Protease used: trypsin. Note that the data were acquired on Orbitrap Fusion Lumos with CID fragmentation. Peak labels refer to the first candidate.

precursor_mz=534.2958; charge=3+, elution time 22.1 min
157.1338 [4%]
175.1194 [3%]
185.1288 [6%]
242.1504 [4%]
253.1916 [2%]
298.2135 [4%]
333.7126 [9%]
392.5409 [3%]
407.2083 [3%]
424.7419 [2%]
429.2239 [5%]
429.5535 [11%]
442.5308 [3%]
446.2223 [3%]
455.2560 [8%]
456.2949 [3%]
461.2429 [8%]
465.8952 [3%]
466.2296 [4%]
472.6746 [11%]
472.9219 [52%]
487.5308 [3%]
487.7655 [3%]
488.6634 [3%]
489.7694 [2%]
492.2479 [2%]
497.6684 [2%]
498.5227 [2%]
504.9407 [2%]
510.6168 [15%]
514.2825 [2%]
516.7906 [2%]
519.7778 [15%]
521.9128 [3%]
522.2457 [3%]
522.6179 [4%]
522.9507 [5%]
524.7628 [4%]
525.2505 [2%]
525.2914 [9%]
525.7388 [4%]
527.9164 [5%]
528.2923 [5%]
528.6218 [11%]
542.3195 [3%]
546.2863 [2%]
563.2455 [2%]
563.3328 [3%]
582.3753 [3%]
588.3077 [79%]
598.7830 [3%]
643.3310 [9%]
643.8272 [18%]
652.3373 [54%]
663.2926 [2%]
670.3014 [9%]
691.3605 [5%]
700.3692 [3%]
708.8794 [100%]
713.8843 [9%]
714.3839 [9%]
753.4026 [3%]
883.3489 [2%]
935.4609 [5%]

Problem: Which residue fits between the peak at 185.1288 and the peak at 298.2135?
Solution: The gap comes to 113.0847. The residue that fits is leucine or isoleucine (L/I), residue mass 113.0841.

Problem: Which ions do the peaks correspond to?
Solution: 175.1194 y1, 333.7126 y5(2+), 455.2560 y7(2+), 519.7778 y8(2+), 588.3077 y9(2+), 652.3373 y10(2+), 708.8794 y11(2+), 472.9219 y11(3+), 510.6168 y12(3+), 185.1288 b2, 298.2135 b3, 563.3328 b5, 935.4609 b8, 713.8843 b12(2+), 643.3310 y10-H2O(2+), 643.8272 y10-NH3(2+), 700.3692 y11-NH3(2+), 157.1338 a2, 528.2923 parent-H2O(3+), 528.6218 parent-NH3(3+), 242.1504 internal-LQ, 714.3839 b12(2+) M+1

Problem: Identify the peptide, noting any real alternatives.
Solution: ALLQHENEVVHRR (prob. 0.99)